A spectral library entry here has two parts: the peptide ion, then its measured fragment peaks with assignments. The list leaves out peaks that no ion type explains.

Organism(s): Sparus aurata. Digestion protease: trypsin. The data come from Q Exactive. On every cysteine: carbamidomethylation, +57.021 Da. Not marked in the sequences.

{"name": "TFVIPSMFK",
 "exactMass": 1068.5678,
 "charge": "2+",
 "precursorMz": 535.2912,
 "data": [[74.061, 6, "a1"], [84.081, 5, "Imm-K-17"], [86.097, 20, "Imm-L/I"], [120.081, 22, "Imm-F"], [129.102, 10, "y1-18"], [147.112, 8, "y1"], [185.092, 7, "internal PS"], [221.128, 100, "a2"], [249.122, 33, "b2"], [294.181, 13, "y2"], [298.121, 8, "internal PSM-18"], [316.132, 8, "internal PSM"], [348.190, 15, "b3"], [609.306, 48, "y5"], [722.384, 10, "y6"], [821.451, 11, "y7"]]}
Confidence in the match: firm